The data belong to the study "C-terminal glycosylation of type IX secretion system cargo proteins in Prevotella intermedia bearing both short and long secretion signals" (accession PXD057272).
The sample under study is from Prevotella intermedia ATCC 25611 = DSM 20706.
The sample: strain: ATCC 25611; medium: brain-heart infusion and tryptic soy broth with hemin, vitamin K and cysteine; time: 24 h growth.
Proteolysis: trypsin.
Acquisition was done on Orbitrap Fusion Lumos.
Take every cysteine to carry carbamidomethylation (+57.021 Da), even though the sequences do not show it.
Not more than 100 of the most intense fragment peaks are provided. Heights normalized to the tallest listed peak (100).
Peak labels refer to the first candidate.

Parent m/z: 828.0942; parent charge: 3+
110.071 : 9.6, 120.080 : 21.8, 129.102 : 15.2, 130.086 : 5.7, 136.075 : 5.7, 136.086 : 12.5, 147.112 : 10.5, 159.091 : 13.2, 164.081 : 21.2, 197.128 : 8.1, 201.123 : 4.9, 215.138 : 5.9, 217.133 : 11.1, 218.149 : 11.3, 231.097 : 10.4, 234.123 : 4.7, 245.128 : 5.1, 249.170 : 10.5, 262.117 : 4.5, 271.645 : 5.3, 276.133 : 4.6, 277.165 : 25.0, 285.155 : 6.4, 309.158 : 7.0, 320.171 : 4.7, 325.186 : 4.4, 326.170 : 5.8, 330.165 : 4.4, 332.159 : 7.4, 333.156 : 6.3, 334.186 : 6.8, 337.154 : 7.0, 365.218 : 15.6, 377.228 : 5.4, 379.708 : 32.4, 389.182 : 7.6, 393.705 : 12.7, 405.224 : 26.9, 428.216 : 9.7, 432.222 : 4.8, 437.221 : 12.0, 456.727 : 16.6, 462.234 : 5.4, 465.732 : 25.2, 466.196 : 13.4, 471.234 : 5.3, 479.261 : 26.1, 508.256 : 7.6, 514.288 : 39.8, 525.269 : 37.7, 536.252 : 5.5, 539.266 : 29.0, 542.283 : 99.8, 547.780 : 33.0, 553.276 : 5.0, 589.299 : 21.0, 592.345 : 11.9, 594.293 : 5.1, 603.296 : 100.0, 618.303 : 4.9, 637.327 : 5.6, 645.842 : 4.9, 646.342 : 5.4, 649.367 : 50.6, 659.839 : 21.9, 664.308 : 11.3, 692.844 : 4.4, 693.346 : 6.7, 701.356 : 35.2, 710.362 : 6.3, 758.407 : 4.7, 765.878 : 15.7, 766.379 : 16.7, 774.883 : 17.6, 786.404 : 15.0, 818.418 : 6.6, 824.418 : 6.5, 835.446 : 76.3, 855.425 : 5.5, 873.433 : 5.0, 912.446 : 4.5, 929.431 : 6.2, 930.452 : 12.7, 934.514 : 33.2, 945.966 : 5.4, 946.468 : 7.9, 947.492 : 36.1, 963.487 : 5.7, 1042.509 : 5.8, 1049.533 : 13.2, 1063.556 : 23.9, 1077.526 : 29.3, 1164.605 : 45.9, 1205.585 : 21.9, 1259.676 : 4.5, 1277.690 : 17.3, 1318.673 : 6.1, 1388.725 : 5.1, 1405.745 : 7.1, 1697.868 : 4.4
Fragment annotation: y1 +K at 147.112 | y2 +A at 218.149 | y3 +F at 365.218 | y4 +N at 479.261 | y5 +L at 592.345 | y6 +G at 649.367 | y6++ at 325.186 | y7 +W at 835.446 | y8 +V at 934.514 | y9 +E at 1063.556 | y10 +T at 1164.605 | y11 +L at 1277.690 | y12 +Q at 1405.745 | b1 +[Delta:H(2)C(2)]-H at 164.081 | b2 +L at 277.165 | b3 +G at 334.186 | b4 +A at 405.224 | b5 +H at 542.283 | b5++ at 271.645 | b6++ +P at 320.171 | b7 +F at 786.404 | b7++ at 393.705 | b8 +S at 873.433 | b8++ at 437.221 | b9 +G at 930.452 | b9++ at 465.732 | b10 +F at 1077.526 | b10++ at 539.266 | b11 +Q at 1205.585 | b11++ at 603.296 | b12 +L at 1318.673 | b12++ at 659.839 | b13++ +T at 710.362 | b14++ +E at 774.883 | b15++ +V at 824.418 | b17++ +WG at 945.966 | y1-H2O at 129.102 | y1-NH3 at 130.086 | y2-NH3 at 201.123 | y4-NH3 at 462.234 | y7-NH3 at 818.418 | y11-H2O at 1259.676 | y12-NH3 at 1388.725 | b8-H2O at 855.425 | b8-H2O++ at 428.216 | b9-H2O at 912.446 | b9-H2O++ at 456.727 | b11-H2O++ at 594.293 | b13-H2O++ at 701.356 | b14-H2O++ at 765.878 | a1 at 136.086 | a2 at 249.170 | a4 at 377.228 | a5 at 514.288 | a7 at 758.407 | a10 at 1049.533 | int(LT-H2O) at 197.128 | int(LT) at 215.138 | int(PF-CO) at 217.133 | int(TE) at 231.097 | int(NF-CO) at 234.123 | int(PF) at 245.128 | int(NF) at 262.117 | int(FQ) at 276.133 | int(GLN) at 285.155 | int(TEV) at 330.165 | int(PFS) at 332.159 | int(GFQ) at 333.156 | int(PFSG) at 389.182 | int(GLNF) at 432.222 | int(WGLN) at 471.234 | int(PFSGF) at 536.252 | int(PFSGFQ) at 664.308 | H immonium at 110.071 | F immonium at 120.080 | W immonium at 159.091 | b14-H2O++ iso1 at 766.379 | b17++ iso1 at 946.468
Best hit: [Delta:H(2)C(2)]-HLGAHPFSGFQLTEVWGLNFAK
Posterior probability: 0.45
Could also be: [Delta:H(2)C(2)]-HLGAHPFSGFQITEVWGLNFAK (confidence 0.45)
Observed mass: 2481.261 Da